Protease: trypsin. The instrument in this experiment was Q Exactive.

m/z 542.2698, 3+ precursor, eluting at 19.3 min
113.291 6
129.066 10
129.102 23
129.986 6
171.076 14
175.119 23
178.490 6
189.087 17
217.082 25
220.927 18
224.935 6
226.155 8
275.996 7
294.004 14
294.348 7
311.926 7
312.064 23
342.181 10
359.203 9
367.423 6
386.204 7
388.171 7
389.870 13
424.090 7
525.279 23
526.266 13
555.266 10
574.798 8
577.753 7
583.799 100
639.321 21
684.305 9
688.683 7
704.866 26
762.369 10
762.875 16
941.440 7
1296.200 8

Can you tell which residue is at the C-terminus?
Arginine (R).

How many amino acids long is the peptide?
13 residues in total.

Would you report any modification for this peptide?
The answer is no.

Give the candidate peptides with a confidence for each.
  TDLEPKEKEENHR (prob. 99%)

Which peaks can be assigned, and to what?
y1 = 175.119 | a2 = 189.087 | b2 = 217.082 | int PK = 226.155 | y8-H2O^2 = 526.266 | y4 = 555.266 | y9-H2O^2 = 574.798 | y9^2 = 583.799 | y10-H2O^2 = 639.321 | y5 = 684.305 | y11^2 = 704.866 | y12^2 = 762.369 | y12^2 M+1 = 762.875 | y7 = 941.440

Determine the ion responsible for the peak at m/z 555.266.
mz=555.266; ion=y4; description=the last 4 residues (ENHR), charge 1+

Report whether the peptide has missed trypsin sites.
2 in total, after K6 and K8.

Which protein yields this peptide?
ABC transporter G family member 26 (ABCG26, Q9LK50), residues 378 to 390 (shared; other genes: 2).

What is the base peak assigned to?
m/z 583.799 is labelled y9^2, which refers to the last 9 residues (PKEKEENHR), charge 2+.